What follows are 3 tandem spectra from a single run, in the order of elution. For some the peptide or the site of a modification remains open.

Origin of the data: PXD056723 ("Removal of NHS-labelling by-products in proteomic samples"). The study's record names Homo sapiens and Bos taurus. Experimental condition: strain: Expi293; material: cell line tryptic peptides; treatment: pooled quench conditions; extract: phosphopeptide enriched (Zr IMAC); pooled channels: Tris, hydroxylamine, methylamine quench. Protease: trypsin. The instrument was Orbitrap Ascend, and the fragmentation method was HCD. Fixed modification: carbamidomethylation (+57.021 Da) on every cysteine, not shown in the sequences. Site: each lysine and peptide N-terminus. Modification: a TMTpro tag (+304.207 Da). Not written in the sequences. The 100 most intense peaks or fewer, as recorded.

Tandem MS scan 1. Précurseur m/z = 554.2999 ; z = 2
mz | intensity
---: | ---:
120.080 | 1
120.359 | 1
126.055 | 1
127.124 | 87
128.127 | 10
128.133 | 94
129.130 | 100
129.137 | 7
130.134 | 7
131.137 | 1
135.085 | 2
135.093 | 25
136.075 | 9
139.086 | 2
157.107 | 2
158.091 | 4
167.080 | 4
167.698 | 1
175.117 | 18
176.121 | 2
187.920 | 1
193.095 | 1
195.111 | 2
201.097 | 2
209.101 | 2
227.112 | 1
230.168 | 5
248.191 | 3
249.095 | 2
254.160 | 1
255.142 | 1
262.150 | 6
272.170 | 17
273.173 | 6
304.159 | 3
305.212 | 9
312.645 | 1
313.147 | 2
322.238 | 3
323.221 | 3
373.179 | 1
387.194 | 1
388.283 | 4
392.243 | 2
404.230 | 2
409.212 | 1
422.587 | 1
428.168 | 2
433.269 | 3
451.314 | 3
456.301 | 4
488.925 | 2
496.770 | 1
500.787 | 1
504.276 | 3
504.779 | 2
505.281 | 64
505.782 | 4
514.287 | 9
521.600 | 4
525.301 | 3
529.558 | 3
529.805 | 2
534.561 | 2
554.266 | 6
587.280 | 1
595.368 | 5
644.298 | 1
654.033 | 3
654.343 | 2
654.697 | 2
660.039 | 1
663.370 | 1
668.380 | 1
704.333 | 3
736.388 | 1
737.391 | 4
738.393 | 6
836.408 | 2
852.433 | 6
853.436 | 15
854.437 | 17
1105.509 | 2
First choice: unknown
Precursor neutral mass: 1106.585 Da

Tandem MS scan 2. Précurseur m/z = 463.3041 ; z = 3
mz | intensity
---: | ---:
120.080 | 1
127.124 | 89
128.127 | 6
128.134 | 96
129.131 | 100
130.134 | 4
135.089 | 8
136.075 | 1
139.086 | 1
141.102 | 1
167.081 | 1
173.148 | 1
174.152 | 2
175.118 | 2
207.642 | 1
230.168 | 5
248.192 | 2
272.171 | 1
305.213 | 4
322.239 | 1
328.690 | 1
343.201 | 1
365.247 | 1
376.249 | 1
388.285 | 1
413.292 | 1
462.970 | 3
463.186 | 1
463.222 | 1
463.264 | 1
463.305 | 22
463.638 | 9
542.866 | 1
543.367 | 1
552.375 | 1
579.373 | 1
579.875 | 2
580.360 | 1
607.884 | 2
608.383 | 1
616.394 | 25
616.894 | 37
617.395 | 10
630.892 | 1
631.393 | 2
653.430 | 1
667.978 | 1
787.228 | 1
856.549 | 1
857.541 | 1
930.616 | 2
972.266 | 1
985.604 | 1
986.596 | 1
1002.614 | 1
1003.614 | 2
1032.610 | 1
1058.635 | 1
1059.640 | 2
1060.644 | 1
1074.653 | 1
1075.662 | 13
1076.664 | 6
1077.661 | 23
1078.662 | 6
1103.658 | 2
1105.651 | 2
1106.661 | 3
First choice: LLQLLRTAR
Estimated confidence: 0.25
Lower-ranked matches: something unlisted (0.75)
Precursor neutral mass: 1386.890 Da
Matched peaks:
y1 175.12
y5 616.39
y6++ 365.25
y7 857.54
precursor+++ 463.31
whole tag 305.21
tag reporter 127.12
tag reporter 128.13
tag reporter 128.13
tag reporter 129.13
tag reporter 130.13
precursor+++ 13C 463.64
y5 13C 617.40

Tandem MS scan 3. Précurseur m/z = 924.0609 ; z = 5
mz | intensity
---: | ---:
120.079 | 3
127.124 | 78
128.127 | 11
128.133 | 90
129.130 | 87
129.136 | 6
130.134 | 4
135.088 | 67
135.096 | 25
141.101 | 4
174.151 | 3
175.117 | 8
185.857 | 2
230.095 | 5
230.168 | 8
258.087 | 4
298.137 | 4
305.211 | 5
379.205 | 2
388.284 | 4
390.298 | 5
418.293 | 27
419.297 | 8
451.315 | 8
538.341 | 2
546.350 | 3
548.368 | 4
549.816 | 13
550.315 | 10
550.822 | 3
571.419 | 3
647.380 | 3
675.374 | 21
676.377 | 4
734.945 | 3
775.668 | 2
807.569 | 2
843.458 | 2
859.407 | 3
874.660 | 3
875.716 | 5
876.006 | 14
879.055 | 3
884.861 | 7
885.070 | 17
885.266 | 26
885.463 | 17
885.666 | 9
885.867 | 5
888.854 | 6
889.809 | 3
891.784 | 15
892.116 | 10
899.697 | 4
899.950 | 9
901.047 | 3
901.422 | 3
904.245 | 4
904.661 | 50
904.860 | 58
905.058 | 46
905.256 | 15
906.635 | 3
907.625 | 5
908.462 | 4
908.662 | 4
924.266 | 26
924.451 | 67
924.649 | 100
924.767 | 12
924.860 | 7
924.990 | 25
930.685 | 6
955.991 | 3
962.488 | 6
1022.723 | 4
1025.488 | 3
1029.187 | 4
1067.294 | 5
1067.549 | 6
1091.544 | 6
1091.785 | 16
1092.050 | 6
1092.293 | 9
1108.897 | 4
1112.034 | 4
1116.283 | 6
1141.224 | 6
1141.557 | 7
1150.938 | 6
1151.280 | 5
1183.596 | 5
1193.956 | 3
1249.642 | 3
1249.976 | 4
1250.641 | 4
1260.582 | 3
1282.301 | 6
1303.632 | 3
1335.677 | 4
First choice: not identified
Precursor neutral mass: 4615.268 Da